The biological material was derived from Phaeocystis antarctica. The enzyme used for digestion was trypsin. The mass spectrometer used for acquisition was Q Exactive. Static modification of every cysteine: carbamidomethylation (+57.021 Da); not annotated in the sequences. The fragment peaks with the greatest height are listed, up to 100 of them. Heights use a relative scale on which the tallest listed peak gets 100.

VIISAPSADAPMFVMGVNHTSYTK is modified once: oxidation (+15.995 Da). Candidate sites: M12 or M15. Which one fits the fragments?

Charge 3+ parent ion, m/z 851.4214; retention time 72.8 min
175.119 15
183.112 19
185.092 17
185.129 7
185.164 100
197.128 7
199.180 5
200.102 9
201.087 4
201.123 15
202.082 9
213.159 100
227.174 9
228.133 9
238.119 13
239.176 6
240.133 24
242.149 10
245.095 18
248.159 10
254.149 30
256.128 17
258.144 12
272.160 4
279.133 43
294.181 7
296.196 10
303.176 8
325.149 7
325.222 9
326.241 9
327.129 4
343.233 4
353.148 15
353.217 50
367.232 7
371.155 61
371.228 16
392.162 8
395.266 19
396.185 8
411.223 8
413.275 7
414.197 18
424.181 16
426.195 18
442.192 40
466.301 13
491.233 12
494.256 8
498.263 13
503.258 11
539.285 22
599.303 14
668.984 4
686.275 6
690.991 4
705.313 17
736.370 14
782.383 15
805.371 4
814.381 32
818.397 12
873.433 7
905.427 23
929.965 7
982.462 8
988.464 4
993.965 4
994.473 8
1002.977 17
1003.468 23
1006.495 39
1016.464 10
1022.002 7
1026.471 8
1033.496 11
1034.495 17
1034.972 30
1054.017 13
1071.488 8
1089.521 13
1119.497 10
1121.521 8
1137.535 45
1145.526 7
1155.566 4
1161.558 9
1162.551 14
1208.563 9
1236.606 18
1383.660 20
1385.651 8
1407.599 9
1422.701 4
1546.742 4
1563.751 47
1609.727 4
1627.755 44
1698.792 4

The modification resides on M12; written in full, VIISAPSADAPM(ox)FVMGVNHTSYTK. The assignment to M12 agrees with y10 at 1137.535, y11 at 1236.606 and y12 at 1383.660, while the assignment to M15 does not.

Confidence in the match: 99%
Matched peaks: 185.164: a2 | 213.159: b2 | 238.119: SAP-H2O internal | 248.159: y2 | 254.149: ISA-H2O internal | 256.128: SAP internal | 272.160: ISA internal | 326.241: b3 | 371.155: PSAD internal | 392.162: PM(ox)F internal | 395.266: b4-H2O | 411.223: y3 | 413.275: b4 | 442.192: PSADA internal | 466.301: b5-H2O | 491.233: PM(ox)FV internal | 498.263: y4 | 599.303: y5 | 736.370: y6 | 782.383: y14-CH4SO(2+) | 805.371: y14-H2O(2+) | 814.381: y14(2+) | 818.397: y23(3+) | 1002.977: y19-CH4SO(2+) | 1006.495: y9 | 1026.471: y19-NH3(2+) | 1034.972: y19(2+) | 1137.535: y10 | 1161.558: y22-H2O(2+) | 1236.606: y11 | 1383.660: y12 | 1546.742: b15 | 1563.751: y14-CH4SO | 1609.727: y14-H2O | 1627.755: y14 | 1698.792: y15